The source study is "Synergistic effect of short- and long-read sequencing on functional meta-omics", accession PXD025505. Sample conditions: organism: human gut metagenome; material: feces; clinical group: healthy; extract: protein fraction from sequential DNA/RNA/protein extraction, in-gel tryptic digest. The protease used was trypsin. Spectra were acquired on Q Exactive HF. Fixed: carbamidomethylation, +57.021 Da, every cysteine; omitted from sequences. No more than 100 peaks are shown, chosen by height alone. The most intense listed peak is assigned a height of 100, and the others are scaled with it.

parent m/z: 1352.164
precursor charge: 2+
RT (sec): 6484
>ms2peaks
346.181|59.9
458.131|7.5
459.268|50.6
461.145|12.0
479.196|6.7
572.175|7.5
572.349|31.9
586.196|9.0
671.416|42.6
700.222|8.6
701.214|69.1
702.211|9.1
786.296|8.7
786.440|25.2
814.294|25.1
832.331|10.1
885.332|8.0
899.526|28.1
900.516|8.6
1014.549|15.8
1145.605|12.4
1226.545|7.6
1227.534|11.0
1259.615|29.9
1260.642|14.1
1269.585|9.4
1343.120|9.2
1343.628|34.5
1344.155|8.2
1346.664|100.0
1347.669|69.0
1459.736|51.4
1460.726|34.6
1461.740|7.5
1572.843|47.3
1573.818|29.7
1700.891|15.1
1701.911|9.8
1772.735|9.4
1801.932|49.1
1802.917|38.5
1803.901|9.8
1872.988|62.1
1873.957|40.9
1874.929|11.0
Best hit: QEGCQDIATQLISNMDIDVILGGGR
Reliability: 99%
Next best: none found
Molecular formula: C111H187N33O41S2
Theoretical neutral mass: 2702.3004 Da
Share of listed intensity explained: 77%
Bond coverage: 15 of 24
Residues whose order the peaks leave open: Q1-I7, G22-R25
Interpreted peaks: 346.181 = y4, 458.131 = b4-NH3, 459.268 = y5, 461.145 = internal GCQD, 572.349 = y6, 586.196 = b5-NH3, 671.416 = y7, 700.222 = b6-H2O, 701.214 = b6-NH3, 702.211 = b6-NH3 M+1, 786.440 = y8, 814.294 = b7-NH3, 885.332 = b8-NH3, 899.526 = y9, 1014.549 = y10, 1145.605 = y11, 1226.545 = b11-H2O, 1227.534 = b11-NH3, 1259.615 = y12, 1343.120 = precursor-H2O++, 1343.628 = precursor-NH3++, 1346.664 = y13, 1347.669 = y13 M+1, 1459.736 = y14, 1572.843 = y15, 1700.891 = y16, 1801.932 = y17, 1872.988 = y18